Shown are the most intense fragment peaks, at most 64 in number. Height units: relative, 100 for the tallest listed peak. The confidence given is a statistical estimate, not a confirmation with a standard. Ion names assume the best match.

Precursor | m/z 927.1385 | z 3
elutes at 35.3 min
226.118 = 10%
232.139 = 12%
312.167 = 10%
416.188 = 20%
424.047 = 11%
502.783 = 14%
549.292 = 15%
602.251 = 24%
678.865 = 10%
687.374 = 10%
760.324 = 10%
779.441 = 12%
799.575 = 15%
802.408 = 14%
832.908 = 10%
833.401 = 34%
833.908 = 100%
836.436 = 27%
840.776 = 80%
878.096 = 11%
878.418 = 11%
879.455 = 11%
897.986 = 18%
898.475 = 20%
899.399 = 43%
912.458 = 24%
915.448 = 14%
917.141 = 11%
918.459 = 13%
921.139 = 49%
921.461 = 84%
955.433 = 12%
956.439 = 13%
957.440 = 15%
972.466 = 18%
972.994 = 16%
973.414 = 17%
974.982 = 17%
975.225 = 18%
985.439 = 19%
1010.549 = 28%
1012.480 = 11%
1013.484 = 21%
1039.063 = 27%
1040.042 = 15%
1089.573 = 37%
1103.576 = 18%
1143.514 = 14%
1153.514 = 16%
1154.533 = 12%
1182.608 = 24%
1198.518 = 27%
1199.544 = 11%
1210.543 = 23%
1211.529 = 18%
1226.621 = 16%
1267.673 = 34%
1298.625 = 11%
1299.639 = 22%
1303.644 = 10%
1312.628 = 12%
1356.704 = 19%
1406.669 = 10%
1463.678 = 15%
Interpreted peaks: 226.118 (internal GPA), 312.167 (y3-17), 416.188 (b4), 602.251 (b6), 678.865 (y15-17^2), 687.374 (y15^2), 760.324 (b8), 836.436 (y9), 840.776 (y28^3), 897.986 (y20^2), 921.139 (precursor-18^3), 921.461 (precursor-17^3), 957.440 (a11), 985.439 (b11), 1010.549 (y23^2), 1039.063 (y24^2), 1089.573 (y25^2), 1103.576 (y12-17), 1153.514 (b13), 1182.608 (y27^2), 1210.543 (b14), 1356.704 (y15-17), 1406.669 (b16), 1463.678 (b17)
Sequence: SGDRGETGPAGPAGPVGPVGARGPAGPQGPR
ID confidence: very likely, 90%
Lower-ranked matches: none
Modified residues: none
Formula: C116H187N41O39
Monoisotopic mass: 2778.3910 Da
Precursor error: +1.0 ppm
Cleavages seen: 11 of 30
Source protein: Collagen alpha-1(I) chain (COL1A1, P02452)
Position in protein: 1063-1093
Protein's organism: Homo sapiens
Neutral mass: 2778.394 Da
Residues whose order the peaks leave open: S1-D3, G5-E6, P9-G11, P12-A13, P15-V16, P18-R22, G23-R31

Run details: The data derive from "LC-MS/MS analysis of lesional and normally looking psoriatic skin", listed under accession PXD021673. Source organism: Homo sapiens. Sample details: material: healthy skin; clinical group: healthy volunteer. The protein sample was treated with trypsin for digestion. Mass spectrometer: Q Exactive. Fragmentation method: HCD.